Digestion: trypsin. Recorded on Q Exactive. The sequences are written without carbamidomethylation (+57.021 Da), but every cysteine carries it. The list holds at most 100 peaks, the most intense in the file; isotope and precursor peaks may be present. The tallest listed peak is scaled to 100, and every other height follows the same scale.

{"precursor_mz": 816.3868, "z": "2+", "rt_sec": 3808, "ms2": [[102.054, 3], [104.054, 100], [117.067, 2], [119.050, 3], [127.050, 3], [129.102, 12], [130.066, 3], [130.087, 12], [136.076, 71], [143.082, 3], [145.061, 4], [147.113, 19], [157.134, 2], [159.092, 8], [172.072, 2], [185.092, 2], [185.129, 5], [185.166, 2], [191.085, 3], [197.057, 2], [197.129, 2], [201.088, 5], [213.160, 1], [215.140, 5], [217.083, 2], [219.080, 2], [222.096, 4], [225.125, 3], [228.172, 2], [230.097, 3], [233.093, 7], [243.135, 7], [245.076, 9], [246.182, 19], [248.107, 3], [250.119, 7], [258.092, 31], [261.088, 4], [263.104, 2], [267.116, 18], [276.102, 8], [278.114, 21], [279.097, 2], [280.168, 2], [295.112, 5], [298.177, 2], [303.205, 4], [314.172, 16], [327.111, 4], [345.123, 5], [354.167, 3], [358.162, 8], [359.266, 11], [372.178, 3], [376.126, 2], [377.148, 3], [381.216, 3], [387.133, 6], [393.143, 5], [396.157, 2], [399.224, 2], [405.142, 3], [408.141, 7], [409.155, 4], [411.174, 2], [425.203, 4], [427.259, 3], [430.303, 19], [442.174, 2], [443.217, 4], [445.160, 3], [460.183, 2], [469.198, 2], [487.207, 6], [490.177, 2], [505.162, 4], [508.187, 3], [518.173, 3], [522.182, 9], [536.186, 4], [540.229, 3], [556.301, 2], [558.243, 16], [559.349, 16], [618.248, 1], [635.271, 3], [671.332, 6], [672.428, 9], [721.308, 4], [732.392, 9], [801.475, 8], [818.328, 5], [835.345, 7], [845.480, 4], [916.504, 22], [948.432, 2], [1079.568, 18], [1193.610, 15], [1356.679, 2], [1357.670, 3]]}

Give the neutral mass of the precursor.
The value is 1630.759 Da, the product of (m/z − 1.00728) and 2.

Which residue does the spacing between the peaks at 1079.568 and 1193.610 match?
The two peaks differ by 114.042; this matches asparagine (N), residue mass 114.043.

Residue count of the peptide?
It contains 14 residues.

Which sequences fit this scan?
GSMYNYDEIEALVK
P(correct): 99%
Competing matches: n/a

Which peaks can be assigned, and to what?
104.054,M immonium
136.076,Y immonium
258.092,b(3)-H2O
916.504,y(8)
278.114,internal YN
147.113,y(1)
246.182,y(2)
430.303,y(4)
267.116,internal MY-CO
1079.568,y(9)
314.172,internal IEA
559.349,y(5)
1193.610,y(10)
130.087,y(1)-NH3
129.102,y(1)-H2O
359.266,y(3)
522.182,internal NYDE
672.428,y(6)
245.076,internal DE
801.475,y(7)
276.102,b(3)
358.162,internal DEI
243.135,internal EI
250.119,internal YN-CO
408.141,internal YDE
487.207,internal DEIE
201.088,internal EA
185.129,internal AL
393.143,internal NYD
215.140,internal EI-CO
295.112,internal MY
443.217,internal EIEA
409.155,internal MYN
536.186,b(5)-NH3
145.061,b(2)
127.050,b(2)-H2O
191.085,internal SM-CO
248.107,a(3)
427.259,internal IEAL
102.054,E immonium
225.125,internal EI-H2O
354.167,internal EIE-H2O
372.178,internal EIE
279.097,internal YD
219.080,internal SM
117.067,a(2)
228.172,y(2)-H2O
157.134,internal AL-CO
185.166,internal LV-CO
217.083,internal DE-CO
1356.679,y(11)
213.160,internal LV

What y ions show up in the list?
y1, y2, y3, y4, y5, y6, y7, y8, y9, y10 and y11.

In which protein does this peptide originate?
Transketolase (tkt, A0A0B7GWP7, Treponema phagedenis), residues 217 to 230.

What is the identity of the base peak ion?
That's M immonium at m/z 104.054, in other words the immonium ion of methionine.

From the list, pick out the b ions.
b2 and b3.